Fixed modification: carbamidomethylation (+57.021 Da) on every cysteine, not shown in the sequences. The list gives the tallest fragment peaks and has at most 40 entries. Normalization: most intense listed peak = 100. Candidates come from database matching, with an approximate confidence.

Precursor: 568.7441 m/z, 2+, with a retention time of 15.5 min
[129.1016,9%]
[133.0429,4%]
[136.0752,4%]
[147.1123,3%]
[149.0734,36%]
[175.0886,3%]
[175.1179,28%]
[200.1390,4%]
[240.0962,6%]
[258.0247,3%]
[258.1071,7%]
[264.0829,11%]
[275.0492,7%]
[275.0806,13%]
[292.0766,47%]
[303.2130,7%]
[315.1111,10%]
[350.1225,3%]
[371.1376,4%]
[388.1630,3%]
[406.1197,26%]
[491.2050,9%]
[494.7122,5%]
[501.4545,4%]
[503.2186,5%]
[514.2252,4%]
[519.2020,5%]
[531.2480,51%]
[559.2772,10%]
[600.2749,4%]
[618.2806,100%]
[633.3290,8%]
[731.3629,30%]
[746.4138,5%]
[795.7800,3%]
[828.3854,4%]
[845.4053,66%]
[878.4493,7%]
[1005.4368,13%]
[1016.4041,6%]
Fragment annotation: y1 +R at 175.12 | y5 at 531.25 | y6 +S at 618.28 | y7 +I at 731.36 | y8 +N at 845.41 | y9 +C at 1005.44 | y9(2+) at 503.22 | b2 +MC at 292.08 | b3 +N at 406.12 | b4 +I at 519.20 | y5-NH3 at 514.23 | y6-H2O at 600.27 | y8-NH3 at 828.39 | y9-NH3(2+) at 494.71 | a2 at 264.08 | a4 at 491.21 | int. CN at 275.08 | int. CNI at 388.16 | Imm-C(cam) at 133.04
Putative IDs:
  MCNISPSGDR, 99%
Calculated monoisotopic mass: 1135.4750 Da
Error: -1.2 ppm
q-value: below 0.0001
Protein: Domain of unknown function DB domain-containing protein (CELE_Y65B4BM.3, H1ZUX7)
Protein positions: 240-249
Species: Caenorhabditis elegans
Residues the ladder does not order: P6-D9

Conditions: The sample was taken from Caenorhabditis elegans. Experimental condition: material: embryos; treatment: heat stress (26 °C); extract: GFP-Trap immunoprecipitation. Digested with trypsin. Acquisition: HCD on Orbitrap Exploris 480.